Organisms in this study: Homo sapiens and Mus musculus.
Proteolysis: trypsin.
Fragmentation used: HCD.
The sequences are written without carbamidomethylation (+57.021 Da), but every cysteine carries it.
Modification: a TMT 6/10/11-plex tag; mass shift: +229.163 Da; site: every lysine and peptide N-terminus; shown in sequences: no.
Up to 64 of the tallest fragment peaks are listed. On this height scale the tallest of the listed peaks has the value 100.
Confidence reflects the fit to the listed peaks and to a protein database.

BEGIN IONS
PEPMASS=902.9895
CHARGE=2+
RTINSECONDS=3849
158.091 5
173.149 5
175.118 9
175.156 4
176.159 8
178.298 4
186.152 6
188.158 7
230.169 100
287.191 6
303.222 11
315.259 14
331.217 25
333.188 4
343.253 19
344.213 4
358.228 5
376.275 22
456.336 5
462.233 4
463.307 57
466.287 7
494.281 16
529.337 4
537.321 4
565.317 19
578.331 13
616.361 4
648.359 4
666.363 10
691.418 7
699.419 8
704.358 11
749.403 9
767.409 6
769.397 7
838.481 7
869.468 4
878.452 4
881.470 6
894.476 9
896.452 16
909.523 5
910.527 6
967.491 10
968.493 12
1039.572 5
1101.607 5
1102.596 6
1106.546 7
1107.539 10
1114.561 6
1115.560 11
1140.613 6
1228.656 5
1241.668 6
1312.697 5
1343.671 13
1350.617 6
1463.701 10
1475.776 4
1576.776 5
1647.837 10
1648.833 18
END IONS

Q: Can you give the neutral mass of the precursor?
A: Mass (neutral) 1803.964 Da, computed as (m/z − 1.00728) × 2.

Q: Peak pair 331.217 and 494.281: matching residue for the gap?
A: Here the gap is 163.064, a match for tyrosine (Y) with its residue mass of 163.063.

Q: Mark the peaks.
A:
tag ion	230.17
a1	303.22
b1	331.22
y1	376.28
y2	463.31
a2	466.29
b2	494.28
a3	537.32
b3	565.32
y3	578.33
b4-H2O	648.36
b4	666.36
y4	691.42
b5-H2O	749.40
b5	767.41
y5	838.48
b6-H2O	878.45
precursor-NH3++	894.48
b6	896.45
y6	909.52
b7	967.49
b7 M+1	968.49
b8	1114.56

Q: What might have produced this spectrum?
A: {"TYATTEAFIDSK": "very strong"}